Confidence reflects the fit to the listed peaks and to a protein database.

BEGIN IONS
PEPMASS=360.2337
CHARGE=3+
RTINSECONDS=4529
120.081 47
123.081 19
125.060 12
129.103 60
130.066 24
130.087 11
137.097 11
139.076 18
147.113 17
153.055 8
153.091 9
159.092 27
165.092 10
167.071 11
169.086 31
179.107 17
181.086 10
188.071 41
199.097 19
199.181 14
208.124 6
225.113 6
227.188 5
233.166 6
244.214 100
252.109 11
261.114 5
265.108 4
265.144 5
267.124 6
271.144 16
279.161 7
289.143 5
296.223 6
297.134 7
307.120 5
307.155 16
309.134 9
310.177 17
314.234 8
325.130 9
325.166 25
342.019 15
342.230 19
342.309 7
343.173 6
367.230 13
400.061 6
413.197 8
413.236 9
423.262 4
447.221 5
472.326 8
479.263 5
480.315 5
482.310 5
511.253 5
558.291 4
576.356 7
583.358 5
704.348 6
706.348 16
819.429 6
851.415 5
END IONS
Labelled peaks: y1 +K (147.11), y2 +Y (310.18), y3 +I (423.26), y1-H2O (129.10), y1-NH3 (130.09)
Sequence: KLISTLIYK
Probability: 0.90
Formula: C52H91N11O13
Share of listed intensity explained: 13%
Bonds covered: 3 of 8
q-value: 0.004
Protein: Exportin-1 (XPO1, O14980)
Protein positions: 245-253
Measured neutral mass: 1077.679 Da
Order not fixed by the main ion series: K1-L6

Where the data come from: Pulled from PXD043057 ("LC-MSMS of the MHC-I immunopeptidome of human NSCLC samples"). Taxonomy: Homo sapiens. Sample details: material: lung tumor tissue; clinical group: non-small cell lung carcinoma; extract: MHC class I immunoprecipitation (W6/32), eluted peptides. Enzyme field: none; sample not digested. The instrument in this experiment was orbitrap.